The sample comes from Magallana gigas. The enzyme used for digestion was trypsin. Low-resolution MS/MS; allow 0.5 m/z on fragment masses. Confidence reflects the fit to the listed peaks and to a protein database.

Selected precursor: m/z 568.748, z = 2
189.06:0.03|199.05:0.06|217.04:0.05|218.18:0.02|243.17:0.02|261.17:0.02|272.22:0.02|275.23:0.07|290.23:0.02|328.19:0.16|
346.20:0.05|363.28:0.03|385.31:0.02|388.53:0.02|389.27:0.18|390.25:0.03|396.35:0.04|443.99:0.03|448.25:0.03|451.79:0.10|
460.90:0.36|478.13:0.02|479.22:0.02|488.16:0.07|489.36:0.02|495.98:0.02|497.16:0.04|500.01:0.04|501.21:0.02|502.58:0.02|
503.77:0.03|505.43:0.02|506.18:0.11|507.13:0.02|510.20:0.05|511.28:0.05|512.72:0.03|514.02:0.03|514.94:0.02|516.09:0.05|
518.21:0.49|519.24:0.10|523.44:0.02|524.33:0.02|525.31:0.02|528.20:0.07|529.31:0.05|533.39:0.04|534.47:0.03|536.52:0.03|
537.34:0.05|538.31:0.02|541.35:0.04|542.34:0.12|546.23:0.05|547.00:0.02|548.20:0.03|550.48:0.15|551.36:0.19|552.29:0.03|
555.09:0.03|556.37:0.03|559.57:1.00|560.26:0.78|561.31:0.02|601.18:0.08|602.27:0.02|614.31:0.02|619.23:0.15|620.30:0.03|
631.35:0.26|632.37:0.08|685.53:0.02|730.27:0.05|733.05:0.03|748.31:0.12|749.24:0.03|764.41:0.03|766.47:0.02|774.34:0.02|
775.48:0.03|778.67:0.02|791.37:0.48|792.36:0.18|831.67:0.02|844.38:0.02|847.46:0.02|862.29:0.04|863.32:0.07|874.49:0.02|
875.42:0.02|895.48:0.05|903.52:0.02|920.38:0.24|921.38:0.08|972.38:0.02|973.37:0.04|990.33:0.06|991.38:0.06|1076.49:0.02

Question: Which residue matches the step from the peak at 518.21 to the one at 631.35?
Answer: They sit 113.14 apart, and that matches leucine or isoleucine (L/I) (residue mass 113.08).

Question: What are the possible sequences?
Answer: DTEC(cam)IENGAK
ID confidence: 99%

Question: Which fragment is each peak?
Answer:
189.06  a2
199.05  b2-H2O
217.04  b2
275.23  y3
328.19  b3-H2O
346.20  b3
389.27  y4
390.25  y4 iso1
451.79  y8-H2O++
460.90  y8++
488.16  b4-H2O
506.18  b4
507.13  b4 iso1
518.21  y5
519.24  y5 iso1
559.57  prec-H2O++
601.18  b5-H2O
602.27  b5-H2O iso1
619.23  b5
620.30  b5 iso1
631.35  y6
632.37  y6 iso1
730.27  b6-H2O
748.31  b6
749.24  b6 iso1
791.37  y7
792.36  y7 iso1
862.29  b7
920.38  y8
921.38  y8 iso1
972.38  b9-H2O
973.37  b9-NH3
990.33  b9

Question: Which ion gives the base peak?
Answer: That's prec-H2O++ at m/z 559.57, in other words the whole peptide after loss of water.

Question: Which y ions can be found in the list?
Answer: y3, y4, y5, y6, y7 and y8.

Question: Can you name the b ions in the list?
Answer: b2, b3, b4, b5, b6, b7 and b9.

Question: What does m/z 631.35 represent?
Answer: That peak, m/z 631.35, is y6: the last 6 residues (IENGAK), charge 1+.